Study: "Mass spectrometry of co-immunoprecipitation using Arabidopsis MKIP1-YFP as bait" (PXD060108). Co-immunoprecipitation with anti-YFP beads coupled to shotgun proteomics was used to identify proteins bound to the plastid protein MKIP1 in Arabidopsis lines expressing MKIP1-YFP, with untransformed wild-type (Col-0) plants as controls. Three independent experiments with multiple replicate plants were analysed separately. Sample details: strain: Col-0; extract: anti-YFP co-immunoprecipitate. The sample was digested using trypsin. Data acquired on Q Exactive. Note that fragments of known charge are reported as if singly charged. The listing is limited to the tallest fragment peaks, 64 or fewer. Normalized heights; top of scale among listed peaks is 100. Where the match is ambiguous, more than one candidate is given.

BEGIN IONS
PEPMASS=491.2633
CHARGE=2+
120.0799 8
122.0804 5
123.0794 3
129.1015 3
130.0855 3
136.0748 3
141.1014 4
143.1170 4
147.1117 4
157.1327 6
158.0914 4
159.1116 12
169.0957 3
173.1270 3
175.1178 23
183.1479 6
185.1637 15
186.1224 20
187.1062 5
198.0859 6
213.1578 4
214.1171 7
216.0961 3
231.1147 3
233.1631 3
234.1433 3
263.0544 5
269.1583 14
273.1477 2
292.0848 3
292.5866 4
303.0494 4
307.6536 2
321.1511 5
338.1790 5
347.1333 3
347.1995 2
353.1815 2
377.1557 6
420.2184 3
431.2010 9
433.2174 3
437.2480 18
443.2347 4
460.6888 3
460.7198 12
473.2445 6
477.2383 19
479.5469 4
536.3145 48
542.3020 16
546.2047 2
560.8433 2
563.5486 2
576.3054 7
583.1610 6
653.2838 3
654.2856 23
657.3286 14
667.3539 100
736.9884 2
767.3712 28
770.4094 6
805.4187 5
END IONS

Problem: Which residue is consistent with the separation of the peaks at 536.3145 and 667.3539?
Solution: A difference of 131.0394 is observed; it matches methionine (M), residue mass 131.0405.

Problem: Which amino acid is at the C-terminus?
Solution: The residue is arginine (R).

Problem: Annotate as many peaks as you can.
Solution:
ion	m/z
y1 +R	175.1178
y2 +Y	338.1790
y3 +V	437.2480
y4 +V	536.3145
y5 +M	667.3539
b3 +AGS	216.0961
y1-NH3	158.0914
y2-NH3	321.1511
y3-NH3	420.2184
b3-H2O	198.0859
Y immonium	136.0748

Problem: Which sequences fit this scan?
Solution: AGSVMVVYR
Posterior probability: 99%